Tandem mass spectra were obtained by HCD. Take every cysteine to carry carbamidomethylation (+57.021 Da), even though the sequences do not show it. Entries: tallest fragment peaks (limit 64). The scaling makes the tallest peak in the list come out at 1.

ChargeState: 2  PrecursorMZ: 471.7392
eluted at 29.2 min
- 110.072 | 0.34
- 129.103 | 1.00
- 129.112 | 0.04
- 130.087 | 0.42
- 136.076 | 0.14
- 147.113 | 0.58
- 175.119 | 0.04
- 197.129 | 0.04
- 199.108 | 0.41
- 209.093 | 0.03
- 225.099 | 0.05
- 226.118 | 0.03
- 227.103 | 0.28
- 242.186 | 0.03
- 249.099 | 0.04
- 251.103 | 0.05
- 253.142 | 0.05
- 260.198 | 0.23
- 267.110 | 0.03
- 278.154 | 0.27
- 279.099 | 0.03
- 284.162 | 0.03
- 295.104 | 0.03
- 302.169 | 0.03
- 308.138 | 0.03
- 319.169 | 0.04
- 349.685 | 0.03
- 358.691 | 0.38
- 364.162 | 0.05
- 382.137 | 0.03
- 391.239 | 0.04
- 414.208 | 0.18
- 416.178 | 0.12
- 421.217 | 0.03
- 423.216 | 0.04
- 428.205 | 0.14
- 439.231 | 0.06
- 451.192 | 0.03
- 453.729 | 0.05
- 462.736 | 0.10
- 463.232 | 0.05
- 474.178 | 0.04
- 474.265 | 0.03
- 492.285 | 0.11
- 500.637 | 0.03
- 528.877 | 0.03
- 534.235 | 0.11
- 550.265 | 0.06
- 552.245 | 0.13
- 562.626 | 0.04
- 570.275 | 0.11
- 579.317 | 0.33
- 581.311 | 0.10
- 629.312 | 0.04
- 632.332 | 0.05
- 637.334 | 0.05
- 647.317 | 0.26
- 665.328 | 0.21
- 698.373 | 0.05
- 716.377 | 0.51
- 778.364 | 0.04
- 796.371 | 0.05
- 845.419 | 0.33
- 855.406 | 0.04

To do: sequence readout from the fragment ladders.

With a charge of 2+, the precursor at m/z 471.7392 amounts to 941.464 Da as a neutral molecule.

y ions read from the C-terminal end; the starting point is water plus a proton (19.018):
y1 147.113: +128.095 = K
y2 278.154: +131.041 = M
y3 391.239: +113.085 = L/I
y4 492.285: +101.046 = T
y5 579.317: +87.032 = S
y6 716.377: +137.060 = H
y7 845.419: +129.042 = E
From the last y ion up to MH+: 97.05 = P

b fragments, read from the N-terminus, starting with one proton (1.007):
b2 227.103: +226.096 = a gap that could be E + P
b3 364.162: +137.059 = H
b4 451.192: +87.030 = S
b5 552.245: +101.053 = T
b6 665.328: +113.083 = L/I
b7 796.371: +131.043 = M
What is left from the last b ion to MH+ less water: 128.09 = K

Calculated mass 941.464 Da; matched peptide PEHSTLMK. The mass differences alone cannot distinguish L from I.

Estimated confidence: 99%
Ion assignments:
110.072	imm H
129.103	y1-H2O+
130.087	y1-NH3+
147.113	y1+
199.108	a2+
209.093	b2-H2O+
225.099	internal HS
227.103	b2+
249.099	internal EH-H2O
267.110	internal EH
278.154	y2+
284.162	internal STL-H2O
302.169	internal STL
349.685	y6-H2O++
358.691	y6++
364.162	b3+
391.239	y3+
414.208	y7-H2O++
423.216	y7++
439.231	internal HSTL
451.192	b4+
462.736	precursor-H2O++
463.232	precursor-NH3++
492.285	y4+
534.235	b5-H2O+
552.245	b5+
579.317	y5+
637.334	a6+
647.317	b6-H2O+
665.328	b6+
698.373	y6-H2O+
716.377	y6+
778.364	b7-H2O+
796.371	b7+
845.419	y7+